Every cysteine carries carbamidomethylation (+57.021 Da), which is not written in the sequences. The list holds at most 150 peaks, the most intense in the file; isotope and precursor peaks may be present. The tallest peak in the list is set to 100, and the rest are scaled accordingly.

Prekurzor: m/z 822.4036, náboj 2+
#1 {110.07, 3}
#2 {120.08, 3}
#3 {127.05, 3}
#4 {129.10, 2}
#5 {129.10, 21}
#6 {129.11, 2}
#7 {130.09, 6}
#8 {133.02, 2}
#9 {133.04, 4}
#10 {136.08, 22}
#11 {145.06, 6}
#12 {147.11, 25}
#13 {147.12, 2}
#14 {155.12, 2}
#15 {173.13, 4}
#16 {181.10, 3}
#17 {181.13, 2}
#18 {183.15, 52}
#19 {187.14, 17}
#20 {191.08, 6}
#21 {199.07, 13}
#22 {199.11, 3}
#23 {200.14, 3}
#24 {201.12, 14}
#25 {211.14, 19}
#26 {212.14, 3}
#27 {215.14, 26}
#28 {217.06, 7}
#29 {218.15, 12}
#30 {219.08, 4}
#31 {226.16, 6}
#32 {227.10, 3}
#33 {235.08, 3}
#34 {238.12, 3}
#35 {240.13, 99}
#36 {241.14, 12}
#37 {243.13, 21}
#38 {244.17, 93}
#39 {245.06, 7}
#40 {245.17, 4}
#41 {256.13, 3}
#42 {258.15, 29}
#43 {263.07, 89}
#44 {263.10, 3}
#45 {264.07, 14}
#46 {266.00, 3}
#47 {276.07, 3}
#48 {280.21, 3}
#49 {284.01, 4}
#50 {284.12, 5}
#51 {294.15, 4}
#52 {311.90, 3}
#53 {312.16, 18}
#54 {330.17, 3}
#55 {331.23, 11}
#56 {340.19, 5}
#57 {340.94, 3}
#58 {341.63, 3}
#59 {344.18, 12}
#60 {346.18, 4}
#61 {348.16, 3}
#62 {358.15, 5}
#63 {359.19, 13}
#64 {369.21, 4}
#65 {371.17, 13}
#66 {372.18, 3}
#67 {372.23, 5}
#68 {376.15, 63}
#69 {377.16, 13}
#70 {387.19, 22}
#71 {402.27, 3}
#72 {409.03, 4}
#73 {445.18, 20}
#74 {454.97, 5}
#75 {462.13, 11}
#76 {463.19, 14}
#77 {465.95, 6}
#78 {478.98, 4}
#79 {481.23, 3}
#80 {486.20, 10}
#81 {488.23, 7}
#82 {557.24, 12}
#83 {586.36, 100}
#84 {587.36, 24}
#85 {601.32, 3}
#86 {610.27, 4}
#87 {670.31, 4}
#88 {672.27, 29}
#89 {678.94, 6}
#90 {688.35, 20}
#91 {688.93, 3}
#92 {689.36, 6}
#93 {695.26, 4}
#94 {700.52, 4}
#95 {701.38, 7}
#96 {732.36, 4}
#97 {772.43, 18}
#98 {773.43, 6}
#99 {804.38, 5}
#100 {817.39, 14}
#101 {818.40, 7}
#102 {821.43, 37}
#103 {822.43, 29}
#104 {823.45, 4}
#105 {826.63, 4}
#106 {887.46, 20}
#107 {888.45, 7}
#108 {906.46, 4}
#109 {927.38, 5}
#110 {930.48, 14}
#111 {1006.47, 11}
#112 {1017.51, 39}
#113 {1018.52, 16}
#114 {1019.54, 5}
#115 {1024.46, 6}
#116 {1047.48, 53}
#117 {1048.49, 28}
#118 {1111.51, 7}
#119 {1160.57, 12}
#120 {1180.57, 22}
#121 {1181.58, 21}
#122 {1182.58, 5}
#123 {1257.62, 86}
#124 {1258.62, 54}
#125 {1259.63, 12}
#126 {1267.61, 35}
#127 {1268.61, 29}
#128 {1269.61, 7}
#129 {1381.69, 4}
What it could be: {"(carb)-TLEPICDADPSALAK": "confident, 99%"}
Calculated monoisotopic mass: 1642.7872 Da
Intensity explained: 44%
Backbone bonds with an ion: 13 of 14
Explained peaks: 129.10 y1-H2O; 130.09 y1-NH3; 133.04 immonium C(cam); 145.06 b1; 147.11 y1; 200.14 y2-H2O; 201.12 y2-NH3; 218.15 y2; 238.12 int. PSA-H2O; 240.13 b2-H2O; 241.14 b2-H2O iso1; 256.13 int. PSA; 258.15 b2; 284.12 int. ADP; 331.23 y3; 340.19 int. LEP; 359.19 a3; 369.21 int. PSAL; 371.17 int. PIC; 372.18 int. PIC iso1; 387.19 b3; 402.27 y4; 462.13 int. CDAD; 486.20 int. PICD; 557.24 int. PICDA; 586.36 y6; 587.36 y6 iso1; 672.27 int. PICDAD; 701.38 y7; 772.43 y8; 773.43 y8 iso1; 887.46 y9; 888.45 y9 iso1; 1047.48 y10; 1048.49 y10 iso1; 1160.57 y11; 1257.62 y12; 1258.62 y12 iso1; 1259.63 y12 iso2
Looks chimeric with: M(ox)DLSYSLESIEDPK, charge 2, m/z 821.88; its peaks: 244.17 y2; 263.07 b2; 376.15 b3; 463.19 b4; 488.23 y4; 601.32 y5; 688.35 y6; 817.39 y7; 930.48 y8; 1017.51 y9; 1267.61 y11

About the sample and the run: The sample was taken from Homo sapiens. The sample: strain: HEK293T; material: cells; method: Q Exactive, data-dependent MS/MS. Peptides were produced with trypsin as the protease. Frag. method: HCD.